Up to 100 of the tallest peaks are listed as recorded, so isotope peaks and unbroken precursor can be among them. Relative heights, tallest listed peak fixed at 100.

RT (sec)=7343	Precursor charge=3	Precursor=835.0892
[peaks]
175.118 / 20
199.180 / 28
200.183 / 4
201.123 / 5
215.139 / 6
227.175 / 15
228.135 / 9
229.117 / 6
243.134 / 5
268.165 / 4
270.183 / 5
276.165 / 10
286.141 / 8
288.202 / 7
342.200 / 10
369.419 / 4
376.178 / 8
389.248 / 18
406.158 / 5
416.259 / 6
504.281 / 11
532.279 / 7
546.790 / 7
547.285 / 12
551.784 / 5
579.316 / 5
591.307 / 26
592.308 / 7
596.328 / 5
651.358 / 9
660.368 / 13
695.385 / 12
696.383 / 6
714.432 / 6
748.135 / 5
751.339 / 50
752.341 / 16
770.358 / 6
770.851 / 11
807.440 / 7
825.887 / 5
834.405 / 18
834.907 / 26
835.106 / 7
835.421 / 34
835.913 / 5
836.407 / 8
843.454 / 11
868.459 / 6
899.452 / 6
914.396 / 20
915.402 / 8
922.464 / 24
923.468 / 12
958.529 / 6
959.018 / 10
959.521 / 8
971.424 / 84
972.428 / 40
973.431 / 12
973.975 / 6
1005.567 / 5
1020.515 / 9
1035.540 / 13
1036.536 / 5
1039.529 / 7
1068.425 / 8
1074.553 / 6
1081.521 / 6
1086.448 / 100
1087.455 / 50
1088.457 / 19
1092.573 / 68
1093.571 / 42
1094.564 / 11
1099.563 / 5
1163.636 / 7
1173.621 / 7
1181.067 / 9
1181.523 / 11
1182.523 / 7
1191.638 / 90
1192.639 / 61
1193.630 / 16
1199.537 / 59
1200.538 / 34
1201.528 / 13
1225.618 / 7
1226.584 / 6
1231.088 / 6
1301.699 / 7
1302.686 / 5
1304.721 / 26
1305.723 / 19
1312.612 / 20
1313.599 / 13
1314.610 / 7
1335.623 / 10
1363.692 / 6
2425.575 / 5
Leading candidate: KGDFVLFDLGVILDGYC[Carbamidomethyl]SDITR (prob. 99%)
Modified residues: carbamidomethylation on C17
Formula: C113H175N27O35S
Monoisotopic mass: 2502.2465 Da
Intensity explained: 74%
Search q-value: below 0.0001
Neutral mass: 2502.246 Da
Fragment ions:
* 175.118 = y1
* 199.180 = internal IL-28
* 200.183 = internal IL-28 isotope
* 201.123 = internal DL-28
* 215.139 = internal IT
* 227.175 = internal IL
* 229.117 = internal DL
* 270.183 = internal LGV
* 276.165 = y2
* 286.141 = internal DLG
* 342.200 = internal ILD
* 376.178 = y6^2+
* 389.248 = y3
* 504.281 = y4
* 546.790 = b10^2+
* 547.285 = b5
* 591.307 = y5
* 592.308 = y5 isotope
* 596.328 = b11^2+
* 660.368 = b6
* 751.339 = y6
* 752.341 = y6 isotope
* 807.440 = b7
* 868.459 = b16-17^2+
* 914.396 = y7
* 915.402 = y7 isotope
* 922.464 = b8
* 923.468 = b8 isotope
* 971.424 = y8
* 972.428 = y8 isotope
* 973.431 = y8 2nd isotope
* 1035.540 = b9
* 1036.536 = b9 isotope
* 1068.425 = y9-18
* 1074.553 = b10-18
* 1086.448 = y9
* 1087.455 = y9 isotope
* 1088.457 = y9 2nd isotope
* 1092.573 = b10
* 1093.571 = b10 isotope
* 1163.636 = a11
* 1173.621 = b11-18
* 1181.523 = y10-18
* 1182.523 = y10-18 isotope
* 1191.638 = b11
* 1192.639 = b11 isotope
* 1199.537 = y10
* 1200.538 = y10 isotope
* 1304.721 = b12
* 1305.723 = b12 isotope
* 1312.612 = y11

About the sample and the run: This one is from Bacillus atrophaeus ATCC 9372. Sample conditions: strain: ATCC 9372; material: spores; extract: SDS-PAGE single band, trypsin digest. Proteins were digested with trypsin. Mass spectrometer: Q Exactive HF.